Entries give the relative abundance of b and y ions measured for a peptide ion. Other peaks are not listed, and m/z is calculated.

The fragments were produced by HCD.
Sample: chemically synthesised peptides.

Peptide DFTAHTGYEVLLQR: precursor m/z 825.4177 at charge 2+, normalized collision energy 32
(175.119,134) y1
(263.103,205) b2
(303.178,70) y2
(364.150,171) b3
(416.262,79) y3
(435.187,21) b4
(529.346,92) y4
(572.246,213) b5
(608.328,389) y10 2+
(628.414,132) y5
(643.846,107) y11 2+
(673.294,143) b6
(694.370,116) y12 2+
(730.315,35) b7
(757.457,108) y6
(767.904,97) y13 2+
(893.379,29) b8
(920.520,110) y7
(977.541,752) y8
(1022.421,60) b9
(1078.589,999) y9
(1121.490,55) b10
(1215.648,369) y10
(1234.574,46) b11
(1286.685,131) y11
(1347.658,23) b12
(1387.733,43) y12
(1475.717,10) b13

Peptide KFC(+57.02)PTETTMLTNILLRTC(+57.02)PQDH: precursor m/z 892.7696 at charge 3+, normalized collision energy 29
(156.077,999) y1
(271.104,168) y2
(276.171,72) b2
(436.201,235) b3
(483.223,43) b8 2+
(496.215,213) y4
(734.372,54) y12 2+
(757.293,55) y6
(769.373,54) b13 2+
(906.958,52) y15 2+
(913.394,86) y7
(957.482,89) y16 2+
(965.440,69) b8
(1026.479,91) y8
(1072.527,70) y18 2+
(1091.047,174) b18 2+
(1096.480,73) b9
(1121.054,452) y19 2+
(1139.563,104) y9
(1139.573,104) b19 2+
(1201.069,194) y20 2+
(1203.603,88) b20 2+
(1261.116,121) b21 2+
(1274.603,95) y21 2+

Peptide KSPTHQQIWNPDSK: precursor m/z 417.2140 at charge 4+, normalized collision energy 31
(147.113,515) y1
(157.097,29) b3 2+
(216.134,239) b2
(223.616,618) y4 2+
(234.145,809) y2
(276.150,24) b5 2+
(340.180,121) b6 2+
(349.172,251) y3
(404.209,873) b7 2+
(430.219,31) y7 2+
(446.225,999) y4
(460.751,448) b8 2+
(551.294,77) b5
(553.791,114) b9 2+
(560.267,108) y5
(610.812,38) b10 2+
(746.347,36) y6
(807.411,136) b7
(920.495,116) b8

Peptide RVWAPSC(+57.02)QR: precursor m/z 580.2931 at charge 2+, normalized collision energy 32
(175.119,667) y1
(256.177,174) b2
(303.178,99) y2
(305.677,35) b5 2+
(324.150,72) y5 2+
(349.193,49) b6 2+
(442.256,256) b3
(452.708,25) y7 2+
(463.208,40) y3
(513.293,999) b4
(550.240,45) y4
(610.346,56) b5
(647.293,645) y5
(697.378,333) b6
(718.330,416) y6
(857.409,299) b7
(904.409,837) y7
(985.467,308) b8
(1003.478,917) y8

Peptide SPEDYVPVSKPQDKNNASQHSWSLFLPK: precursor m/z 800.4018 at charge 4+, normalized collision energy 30
(147.113,78) y1
(185.092,242) b2
(244.166,691) y2
(314.135,156) b3
(357.250,84) y3
(429.162,330) b4
(557.806,74) y9 2+
(592.225,287) b5
(691.293,355) b6
(699.689,134) y18 3+
(700.870,34) y12 2+
(742.387,53) y19 3+
(771.398,140) y20 3+
(836.771,999) y22 3+
(869.794,236) y23 3+
(887.415,41) b8
(924.149,51) y24 3+
(936.474,47) y16 2+
(962.491,169) y25 3+
(977.545,121) y8
(1000.503,52) y17 2+
(1005.505,164) y26 3+
(1049.029,238) y18 2+
(1114.604,53) y9
(1156.593,44) y20 2+
(1254.653,129) y22 2+

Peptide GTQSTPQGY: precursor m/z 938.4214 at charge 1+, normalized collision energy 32
(159.076,12) b2
(182.081,33) y1
(239.103,8) y2
(287.135,32) b3
(367.161,103) y3
(374.167,20) b4
(464.214,999) y4
(475.215,21) b5
(565.262,65) y5
(572.267,4) b6
(652.294,4) y6
(700.326,6) b7
(757.348,6) b8

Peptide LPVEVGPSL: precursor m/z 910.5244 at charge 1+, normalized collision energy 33
(211.144,283) b2
(219.134,55) y2
(310.213,221) b3
(316.187,411) y3
(373.208,300) y4
(439.255,999) b4
(472.277,138) y5
(538.324,285) b5
(595.345,181) b6
(601.319,46) y6
(692.398,12) b7
(779.430,58) b8
(797.440,98) y8

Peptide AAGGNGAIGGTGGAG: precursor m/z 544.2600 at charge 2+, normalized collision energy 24
(143.081,174) b2
(147.076,548) y2
(204.098,186) y3
(257.124,117) b4
(261.119,270) y4
(428.189,125) b6
(476.210,999) y7
(499.226,437) b7
(589.294,569) y8
(612.310,406) b8
(827.401,174) b11
(884.422,120) b12
(941.444,791) b13

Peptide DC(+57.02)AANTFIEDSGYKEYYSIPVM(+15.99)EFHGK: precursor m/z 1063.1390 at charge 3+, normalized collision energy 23
(147.113,15) y1
(276.065,304) b2
(341.193,44) y3
(347.102,401) b3
(418.139,212) b4
(480.734,258) y8 2+
(488.262,39) y4
(532.182,81) b5
(633.230,100) b6
(764.340,51) y6
(893.382,66) b8
(960.461,999) y8
(982.467,33) y16 2+
(1022.425,48) b9
(1025.983,79) y17 2+
(1073.545,68) y9
(1083.496,51) y18 2+
(1148.017,136) y19 2+
(1160.577,133) y10
(1204.559,81) y20 2+
(1278.094,95) y21 2+
(1323.640,100) y11
(1328.617,61) y22 2+
(1385.639,141) y23 2+
(1421.157,67) y24 2+
(1456.676,105) y25 2+

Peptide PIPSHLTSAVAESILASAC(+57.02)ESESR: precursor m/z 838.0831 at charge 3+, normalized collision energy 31
(175.119,86) y1
(211.144,253) b2
(262.151,143) y2
(391.194,46) y3
(452.748,150) b9 2+
(478.226,132) y4
(502.282,271) b10 2+
(537.801,244) b11 2+
(602.322,287) b12 2+
(607.268,85) y5
(645.372,77) b6
(645.838,257) b13 2+
(702.380,23) b14 2+
(746.420,52) b7
(758.922,18) b15 2+
(767.299,385) y6
(794.441,26) b16 2+
(833.452,48) b8
(838.336,344) y7
(904.489,198) b9
(925.368,882) y8
(996.405,999) y9
(1003.557,298) b10
(1074.594,104) b11
(1109.489,651) y10
(1203.637,92) b12
(1222.573,77) y11
(1290.669,133) b13
(1309.605,51) y12
(1438.648,21) y13
(1509.685,47) y14